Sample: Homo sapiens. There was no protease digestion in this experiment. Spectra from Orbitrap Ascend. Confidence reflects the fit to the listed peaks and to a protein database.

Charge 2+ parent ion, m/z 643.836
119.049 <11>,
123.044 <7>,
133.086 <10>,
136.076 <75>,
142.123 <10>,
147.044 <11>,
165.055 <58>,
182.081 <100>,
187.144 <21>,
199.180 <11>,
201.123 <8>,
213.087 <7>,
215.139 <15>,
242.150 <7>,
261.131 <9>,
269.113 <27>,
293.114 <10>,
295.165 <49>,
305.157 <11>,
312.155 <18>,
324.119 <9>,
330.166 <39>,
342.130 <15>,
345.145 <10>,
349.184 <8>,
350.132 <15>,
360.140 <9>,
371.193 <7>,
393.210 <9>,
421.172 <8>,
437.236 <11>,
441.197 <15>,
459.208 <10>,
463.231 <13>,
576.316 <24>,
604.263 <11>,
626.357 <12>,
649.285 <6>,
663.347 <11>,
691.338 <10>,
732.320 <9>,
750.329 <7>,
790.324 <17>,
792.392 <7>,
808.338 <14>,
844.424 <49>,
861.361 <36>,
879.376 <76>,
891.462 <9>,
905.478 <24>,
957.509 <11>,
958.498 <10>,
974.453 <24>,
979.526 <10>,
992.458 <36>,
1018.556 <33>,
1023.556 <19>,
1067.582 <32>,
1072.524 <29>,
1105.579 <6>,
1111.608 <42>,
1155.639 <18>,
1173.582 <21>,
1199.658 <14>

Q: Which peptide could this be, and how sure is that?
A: ITDLPDHLLSY 0.99

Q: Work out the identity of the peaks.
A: 136.076 is imm Y, 182.081 is y1, 187.144 is a2, 215.139 is b2, 269.113 is y2, 312.155 is b3-H2O, 330.166 is b3, 441.197 is internal-DLPD, 463.231 is internal-LPDH, 576.316 is internal-PDHLL, 663.347 is internal-PDHLLS, 792.392 is b7, 844.424 is y7, 905.478 is b8, 957.509 is y8, 1018.556 is b9, 1072.524 is y9, 1105.579 is b10, 1173.582 is y10
Likely also present: ETEVYEGALLY (2+), giving 295.165 is y2, 360.140 is b3, 459.208 is b4, 808.338 is b7, 879.376 is b8, 992.458 is b9